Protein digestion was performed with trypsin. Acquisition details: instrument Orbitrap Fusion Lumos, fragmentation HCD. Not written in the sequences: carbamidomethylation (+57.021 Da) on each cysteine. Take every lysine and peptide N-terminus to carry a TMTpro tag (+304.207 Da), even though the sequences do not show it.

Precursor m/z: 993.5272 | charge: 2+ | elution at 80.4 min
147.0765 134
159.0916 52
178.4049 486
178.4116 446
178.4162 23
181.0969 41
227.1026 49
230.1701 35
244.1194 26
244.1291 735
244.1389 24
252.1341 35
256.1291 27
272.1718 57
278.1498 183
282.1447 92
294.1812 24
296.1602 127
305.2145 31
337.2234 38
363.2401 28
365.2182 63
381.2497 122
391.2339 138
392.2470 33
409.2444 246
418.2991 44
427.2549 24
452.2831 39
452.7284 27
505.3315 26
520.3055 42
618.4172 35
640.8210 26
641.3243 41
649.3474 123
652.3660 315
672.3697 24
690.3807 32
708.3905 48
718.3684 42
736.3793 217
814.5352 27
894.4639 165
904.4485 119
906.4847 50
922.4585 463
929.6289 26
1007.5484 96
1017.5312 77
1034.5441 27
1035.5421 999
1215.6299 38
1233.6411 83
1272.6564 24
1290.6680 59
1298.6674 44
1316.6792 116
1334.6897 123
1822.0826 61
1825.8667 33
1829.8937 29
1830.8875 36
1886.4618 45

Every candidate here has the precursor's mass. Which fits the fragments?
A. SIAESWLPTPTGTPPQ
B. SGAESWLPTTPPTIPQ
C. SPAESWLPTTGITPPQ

Option B. Matching b and y ions: 4 for A, 11 for B and 3 for C.

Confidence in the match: very strong
Peak assignments:
m/z 147.0765: y1
m/z 159.0916: imm W
m/z 227.1026: y2-NH3
m/z 244.1291: y2
m/z 278.1498: int TPP-H2O
m/z 296.1602: int TPP
m/z 305.2145: intact tag
m/z 392.2470: b1
m/z 409.2444: int PPTI
m/z 520.3055: b3
m/z 649.3474: b4
m/z 652.3660: y6
m/z 718.3684: b5-H2O
m/z 736.3793: b5
m/z 894.4639: a6
m/z 904.4485: b6-H2O
m/z 922.4585: b6
m/z 1007.5484: a7
m/z 1017.5312: b7-H2O
m/z 1035.5421: b7
m/z 1215.6299: b9-H2O
m/z 1233.6411: b9
m/z 1316.6792: b10-H2O
m/z 1334.6897: b10